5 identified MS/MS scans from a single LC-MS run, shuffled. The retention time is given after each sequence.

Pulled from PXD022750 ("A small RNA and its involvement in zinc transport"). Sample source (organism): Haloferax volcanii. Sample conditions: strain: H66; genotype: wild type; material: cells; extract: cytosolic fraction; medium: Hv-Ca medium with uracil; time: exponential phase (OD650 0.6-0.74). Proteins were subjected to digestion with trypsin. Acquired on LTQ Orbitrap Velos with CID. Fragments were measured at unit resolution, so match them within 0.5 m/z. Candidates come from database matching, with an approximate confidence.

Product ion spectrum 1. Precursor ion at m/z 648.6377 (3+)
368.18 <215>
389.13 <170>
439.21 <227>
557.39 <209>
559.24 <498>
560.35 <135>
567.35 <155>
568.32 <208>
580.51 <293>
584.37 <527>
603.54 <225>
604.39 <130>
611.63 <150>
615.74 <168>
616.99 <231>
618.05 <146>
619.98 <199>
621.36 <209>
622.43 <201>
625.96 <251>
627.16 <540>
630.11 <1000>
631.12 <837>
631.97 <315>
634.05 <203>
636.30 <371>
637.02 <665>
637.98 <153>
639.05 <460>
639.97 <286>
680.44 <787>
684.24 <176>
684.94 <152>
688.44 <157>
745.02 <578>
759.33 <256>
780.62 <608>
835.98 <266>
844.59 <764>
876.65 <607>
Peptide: QQQAEAEREDAEGLVDR
Match confidence: very strong, 99%
Also possible: none found
Peak identities:
368.18 <215> "b3-NH3"
389.13 <170> "y3"
439.21 <227> "b4-NH3"
557.39 <209> "?"
559.24 <498> "y5"
560.35 <135> "y5 isotope"
567.35 <155> "b5-H2O"
568.32 <208> "b5-NH3"
580.51 <293> "y10²⁺"
584.37 <527> "?"
603.54 <225> "?"
604.39 <130> "?"
611.63 <150> "?"
615.74 <168> "?"
616.99 <231> "?"
618.05 <146> "?"
619.98 <199> "b11-H2O²⁺"
621.36 <209> "?"
622.43 <201> "?"
625.96 <251> "?"
627.16 <540> "?"
630.11 <1000> "?"
631.12 <837> "?"
631.97 <315> "?"
634.05 <203> "?"
636.30 <371> "?"
637.02 <665> "?"
637.98 <153> "?"
639.05 <460> "?"
639.97 <286> "?"
680.44 <787> "y12²⁺"
684.24 <176> "?"
684.94 <152> "?"
688.44 <157> "y6"
745.02 <578> "y13²⁺"
759.33 <256> "y7"
780.62 <608> "y14²⁺"
835.98 <266> "?"
844.59 <764> "y15²⁺"
876.65 <607> "?"
tR = 32.9 min

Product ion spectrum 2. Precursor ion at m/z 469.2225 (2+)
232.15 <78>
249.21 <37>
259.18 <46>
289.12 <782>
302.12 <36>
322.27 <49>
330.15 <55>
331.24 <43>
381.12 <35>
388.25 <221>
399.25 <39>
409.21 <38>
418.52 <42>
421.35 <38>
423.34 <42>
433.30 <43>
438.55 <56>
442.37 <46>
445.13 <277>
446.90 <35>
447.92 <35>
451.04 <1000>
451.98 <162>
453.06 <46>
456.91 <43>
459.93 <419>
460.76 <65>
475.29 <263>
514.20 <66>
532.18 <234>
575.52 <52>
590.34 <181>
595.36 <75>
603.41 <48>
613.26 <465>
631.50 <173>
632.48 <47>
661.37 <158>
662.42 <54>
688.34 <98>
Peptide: EFADSVGGR
Match confidence: very strong, 99%
Also possible: none found
Peak identities:
232.15 <78> "y2"
249.21 <37> "a2"
259.18 <46> "b2-H2O"
289.12 <782> "y3"
302.12 <36> "?"
322.27 <49> "?"
330.15 <55> "b3-H2O"
331.24 <43> "?"
381.12 <35> "?"
388.25 <221> "y4"
399.25 <39> "?"
409.21 <38> "?"
418.52 <42> "?"
421.35 <38> "?"
423.34 <42> "?"
433.30 <43> "?"
438.55 <56> "?"
442.37 <46> "?"
445.13 <277> "b4-H2O"
446.90 <35> "?"
447.92 <35> "?"
451.04 <1000> "?"
451.98 <162> "?"
453.06 <46> "?"
456.91 <43> "?"
459.93 <419> "precursor-H2O²⁺"
460.76 <65> "?"
475.29 <263> "y5"
514.20 <66> "?"
532.18 <234> "b5-H2O"
575.52 <52> "?"
590.34 <181> "y6"
595.36 <75> "?"
603.41 <48> "?"
613.26 <465> "?"
631.50 <173> "?"
632.48 <47> "?"
661.37 <158> "y7"
662.42 <54> "y7 isotope"
688.34 <98> "b7-H2O"
tR = 26.6 min

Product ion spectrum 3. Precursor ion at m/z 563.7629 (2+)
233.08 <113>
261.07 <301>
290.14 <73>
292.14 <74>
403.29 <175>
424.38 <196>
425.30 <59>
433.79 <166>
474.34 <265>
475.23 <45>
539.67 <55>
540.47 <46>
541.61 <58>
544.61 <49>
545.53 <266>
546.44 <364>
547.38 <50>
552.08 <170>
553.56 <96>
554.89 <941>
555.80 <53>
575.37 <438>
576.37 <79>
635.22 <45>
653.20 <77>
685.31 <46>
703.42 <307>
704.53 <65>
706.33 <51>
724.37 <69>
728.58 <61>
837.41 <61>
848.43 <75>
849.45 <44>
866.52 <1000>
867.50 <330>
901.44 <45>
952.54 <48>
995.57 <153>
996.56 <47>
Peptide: MEYQTALDR
Match confidence: very strong, 99%
Also possible: none found
Peak identities:
233.08 <113> "a2"
261.07 <301> "b2"
290.14 <73> "y2"
292.14 <74> "?"
403.29 <175> "y3"
424.38 <196> "b3"
425.30 <59> "b3 isotope"
433.79 <166> "y7²⁺"
474.34 <265> "y4"
475.23 <45> "y4 isotope"
539.67 <55> "?"
540.47 <46> "?"
541.61 <58> "?"
544.61 <49> "?"
545.53 <266> "?"
546.44 <364> "?"
547.38 <50> "?"
552.08 <170> "b4"
553.56 <96> "?"
554.89 <941> "precursor-H2O²⁺"
555.80 <53> "?"
575.37 <438> "y5"
576.37 <79> "y5 isotope"
635.22 <45> "b5-H2O"
653.20 <77> "b5"
685.31 <46> "?"
703.42 <307> "y6"
704.53 <65> "y6 isotope"
706.33 <51> "b6-H2O"
724.37 <69> "b6"
728.58 <61> "?"
837.41 <61> "b7"
848.43 <75> "y7-H2O"
849.45 <44> "?"
866.52 <1000> "y7"
867.50 <330> "y7 isotope"
901.44 <45> "?"
952.54 <48> "b8"
995.57 <153> "y8"
996.56 <47> "y8 isotope"
tR = 34.1 min

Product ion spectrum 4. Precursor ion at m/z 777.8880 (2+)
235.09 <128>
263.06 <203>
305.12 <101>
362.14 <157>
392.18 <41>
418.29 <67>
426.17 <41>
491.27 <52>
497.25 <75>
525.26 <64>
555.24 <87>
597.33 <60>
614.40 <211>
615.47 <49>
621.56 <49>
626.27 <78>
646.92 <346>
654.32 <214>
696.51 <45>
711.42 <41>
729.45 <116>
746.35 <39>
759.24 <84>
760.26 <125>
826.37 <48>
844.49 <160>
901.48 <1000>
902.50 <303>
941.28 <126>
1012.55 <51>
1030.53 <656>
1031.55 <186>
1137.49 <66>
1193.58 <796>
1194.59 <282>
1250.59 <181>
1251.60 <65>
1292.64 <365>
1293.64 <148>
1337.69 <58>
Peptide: YVVYEGDDPVLSAK
Match confidence: very strong, 99%
Also possible: none found
Peak identities:
235.09 <128> "a2"
263.06 <203> "b2"
305.12 <101> "y3"
362.14 <157> "b3"
392.18 <41> "?"
418.29 <67> "y4"
426.17 <41> "?"
491.27 <52> "?"
497.25 <75> "a4"
525.26 <64> "b4"
555.24 <87> "?"
597.33 <60> "?"
614.40 <211> "y6"
615.47 <49> "y6 isotope"
621.56 <49> "?"
626.27 <78> "a5"
646.92 <346> "y12²⁺"
654.32 <214> "b5"
696.51 <45> "y13²⁺"
711.42 <41> "?"
729.45 <116> "y7"
746.35 <39> "?"
759.24 <84> "?"
760.26 <125> "?"
826.37 <48> "b7"
844.49 <160> "y8"
901.48 <1000> "y9"
902.50 <303> "y9 isotope"
941.28 <126> "b8"
1012.55 <51> "y10-H2O"
1030.53 <656> "y10"
1031.55 <186> "y10 isotope"
1137.49 <66> "b10"
1193.58 <796> "y11"
1194.59 <282> "y11 isotope"
1250.59 <181> "b11"
1251.60 <65> "b11 isotope"
1292.64 <365> "y12"
1293.64 <148> "y12 isotope"
1337.69 <58> "b12"
tR = 48.7 min

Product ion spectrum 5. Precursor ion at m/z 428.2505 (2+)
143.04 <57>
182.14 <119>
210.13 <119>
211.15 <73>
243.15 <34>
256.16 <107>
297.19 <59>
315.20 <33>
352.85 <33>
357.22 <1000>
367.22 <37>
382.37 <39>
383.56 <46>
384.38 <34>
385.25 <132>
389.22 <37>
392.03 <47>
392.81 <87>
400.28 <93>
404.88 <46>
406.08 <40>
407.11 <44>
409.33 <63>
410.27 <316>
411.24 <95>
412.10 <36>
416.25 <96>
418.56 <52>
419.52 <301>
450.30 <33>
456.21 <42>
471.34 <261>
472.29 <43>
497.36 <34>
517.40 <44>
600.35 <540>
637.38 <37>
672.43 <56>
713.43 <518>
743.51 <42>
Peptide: AALEAPGVK
Match confidence: very strong, 99%
Also possible: none found
Peak identities:
143.04 <57> "b2"
182.14 <119> "?"
210.13 <119> "?"
211.15 <73> "?"
243.15 <34> "?"
256.16 <107> "b3"
297.19 <59> "?"
315.20 <33> "?"
352.85 <33> "?"
357.22 <1000> "y7²⁺"
367.22 <37> "b4-H2O"
382.37 <39> "?"
383.56 <46> "?"
384.38 <34> "?"
385.25 <132> "b4"
389.22 <37> "?"
392.03 <47> "?"
392.81 <87> "y8²⁺"
400.28 <93> "y4"
404.88 <46> "?"
406.08 <40> "?"
407.11 <44> "?"
409.33 <63> "?"
410.27 <316> "?"
411.24 <95> "?"
412.10 <36> "?"
416.25 <96> "?"
418.56 <52> "?"
419.52 <301> "precursor-H2O²⁺"
450.30 <33> "?"
456.21 <42> "b5"
471.34 <261> "y5"
472.29 <43> "y5 isotope"
497.36 <34> "?"
517.40 <44> "?"
600.35 <540> "y6"
637.38 <37> "?"
672.43 <56> "?"
713.43 <518> "y7"
743.51 <42> "?"
tR = 24.9 min